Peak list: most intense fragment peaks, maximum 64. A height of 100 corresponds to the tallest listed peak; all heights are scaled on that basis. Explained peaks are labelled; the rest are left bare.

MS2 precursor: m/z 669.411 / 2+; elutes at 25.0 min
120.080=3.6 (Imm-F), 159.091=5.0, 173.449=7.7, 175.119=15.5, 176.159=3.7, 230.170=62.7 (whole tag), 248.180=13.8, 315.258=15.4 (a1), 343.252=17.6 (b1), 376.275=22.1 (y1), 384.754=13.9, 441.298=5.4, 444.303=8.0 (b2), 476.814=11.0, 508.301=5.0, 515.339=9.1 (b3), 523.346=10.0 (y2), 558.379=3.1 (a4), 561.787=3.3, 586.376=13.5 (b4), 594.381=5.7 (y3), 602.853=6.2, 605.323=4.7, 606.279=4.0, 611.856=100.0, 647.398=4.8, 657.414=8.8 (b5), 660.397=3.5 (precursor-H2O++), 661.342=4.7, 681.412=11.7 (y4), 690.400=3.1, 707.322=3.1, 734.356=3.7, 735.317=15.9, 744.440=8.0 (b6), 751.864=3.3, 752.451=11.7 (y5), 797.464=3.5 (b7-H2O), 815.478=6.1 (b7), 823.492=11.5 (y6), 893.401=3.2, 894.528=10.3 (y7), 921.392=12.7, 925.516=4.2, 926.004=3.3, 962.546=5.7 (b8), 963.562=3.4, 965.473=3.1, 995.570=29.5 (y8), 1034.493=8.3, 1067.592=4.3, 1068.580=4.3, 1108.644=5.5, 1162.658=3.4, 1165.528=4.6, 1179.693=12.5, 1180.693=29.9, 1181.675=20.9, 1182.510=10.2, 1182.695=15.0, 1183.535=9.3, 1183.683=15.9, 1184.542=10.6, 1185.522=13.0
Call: [TMT6plex]-ITAAASAFK[TMT6plex]
Chance of being right: 99%
Modified residues: a TMT 6/10/11-plex tag on the N-terminus and a TMT 6/10/11-plex tag on K9
Elemental formula: C56[13C]8H106N12[15N]2O16
Theoretical neutral mass: 1336.8120 Da
Explained intensity: 39%
Bond coverage: 8 of 8
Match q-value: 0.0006
Observed mass: 1336.807 Da
Order not fixed by the main ion series: none

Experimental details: Derived from Arabidopsis thaliana. Sample details: material: seedling. Proteolysis: trypsin. MS instrument: Q Exactive | fragmentation: HCD.